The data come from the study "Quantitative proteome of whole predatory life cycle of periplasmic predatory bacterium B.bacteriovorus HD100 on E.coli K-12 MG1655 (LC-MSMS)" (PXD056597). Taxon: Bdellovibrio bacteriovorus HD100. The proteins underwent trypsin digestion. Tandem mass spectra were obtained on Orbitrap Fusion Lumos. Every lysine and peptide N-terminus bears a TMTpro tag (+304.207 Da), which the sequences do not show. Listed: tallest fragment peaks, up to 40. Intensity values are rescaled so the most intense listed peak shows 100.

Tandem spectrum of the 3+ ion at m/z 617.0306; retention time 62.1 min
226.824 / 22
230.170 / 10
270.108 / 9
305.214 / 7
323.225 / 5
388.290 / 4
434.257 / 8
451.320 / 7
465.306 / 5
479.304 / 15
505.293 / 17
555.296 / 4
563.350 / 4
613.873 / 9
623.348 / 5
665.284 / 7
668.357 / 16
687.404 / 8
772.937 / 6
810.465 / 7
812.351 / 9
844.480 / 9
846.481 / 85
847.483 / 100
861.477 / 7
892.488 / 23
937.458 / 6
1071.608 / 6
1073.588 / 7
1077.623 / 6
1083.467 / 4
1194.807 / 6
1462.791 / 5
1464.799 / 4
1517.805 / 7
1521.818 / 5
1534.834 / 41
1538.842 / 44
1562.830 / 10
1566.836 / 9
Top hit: GYKPATFLTSR
Posterior probability: 90%
Not ruled out: none in contention
Modified residues: only the fixed ones | Elemental formula: C73[13C]14H139N17[15N]4O22 | Monoisotopic mass: 1848.0755 Da | Intensity explained: 13% | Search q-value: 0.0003 | Species: Bdellovibrio bacteriovorus | Measured neutral mass: 1848.070 Da
Assigned peaks:
226.824 / 22 = unassigned
230.170 / 10 = unassigned
270.108 / 9 = unassigned
305.214 / 7 = whole tag
323.225 / 5 = unassigned
388.290 / 4 = unassigned
434.257 / 8 = unassigned
451.320 / 7 = unassigned
465.306 / 5 = unassigned
479.304 / 15 = b3++
505.293 / 17 = unassigned
555.296 / 4 = unassigned
563.350 / 4 = b5++
613.873 / 9 = b6++
623.348 / 5 = y5+
665.284 / 7 = unassigned
668.357 / 16 = unassigned
687.404 / 8 = b7++
772.937 / 6 = unassigned
810.465 / 7 = unassigned
812.351 / 9 = unassigned
844.480 / 9 = unassigned
846.481 / 85 = unassigned
847.483 / 100 = unassigned
861.477 / 7 = unassigned
892.488 / 23 = y8+
937.458 / 6 = unassigned
1071.608 / 6 = unassigned
1073.588 / 7 = unassigned
1077.623 / 6 = unassigned
1083.467 / 4 = unassigned
1194.807 / 6 = unassigned
1462.791 / 5 = unassigned
1464.799 / 4 = unassigned
1517.805 / 7 = unassigned
1521.818 / 5 = unassigned
1534.834 / 41 = unassigned
1538.842 / 44 = unassigned
1562.830 / 10 = unassigned
1566.836 / 9 = unassigned